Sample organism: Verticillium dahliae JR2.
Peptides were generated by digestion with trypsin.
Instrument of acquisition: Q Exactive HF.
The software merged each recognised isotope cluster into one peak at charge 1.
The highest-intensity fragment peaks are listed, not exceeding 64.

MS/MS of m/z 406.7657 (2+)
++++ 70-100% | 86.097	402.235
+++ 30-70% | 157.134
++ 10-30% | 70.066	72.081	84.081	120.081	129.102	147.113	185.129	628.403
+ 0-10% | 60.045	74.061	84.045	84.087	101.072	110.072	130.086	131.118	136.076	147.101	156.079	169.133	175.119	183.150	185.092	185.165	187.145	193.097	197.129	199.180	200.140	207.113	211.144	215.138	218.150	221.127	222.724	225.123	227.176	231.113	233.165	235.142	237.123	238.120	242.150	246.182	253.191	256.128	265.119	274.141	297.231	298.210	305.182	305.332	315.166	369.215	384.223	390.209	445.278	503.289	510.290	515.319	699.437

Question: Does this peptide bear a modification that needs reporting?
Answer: Negative.

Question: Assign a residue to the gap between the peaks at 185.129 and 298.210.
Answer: Observed 113.081, residue mass 113.084, matched to leucine or isoleucine (L/I).

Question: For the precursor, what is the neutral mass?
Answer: 811.517 Da, from (m/z − 1.00728) × 2.

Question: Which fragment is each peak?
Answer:
ion	m/z
y1 +K	147.11
y2 +A	218.15
y3 +S	305.18
y4 +P	402.24
y5 +I	515.32
y6 +L	628.40
y7 +A	699.44
b2 +LA	185.13
b3 +L	298.21
y1-H2O	129.10
y1-NH3	130.09
y2-H2O	200.14
y4-H2O	384.22
a2	157.13
internal-IP-CO	183.15
internal-PS	185.09
internal-LI-CO	199.18
internal-IP	211.14
internal-LI	227.18
internal-PSA-H2O	238.12
internal-PSA	256.13
internal-IPSA	369.22
Imm-S	60.05
Imm-P	70.07
Imm-K-NH3	84.08
Imm-L/I	86.10

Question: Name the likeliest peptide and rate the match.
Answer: LALIPSAK
How sure: 99%
Close rivals: n/a

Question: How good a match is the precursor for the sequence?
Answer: Calculated m/z 406.7656 implies an error of +0.1 ppm.

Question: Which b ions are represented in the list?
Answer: b2 and b3.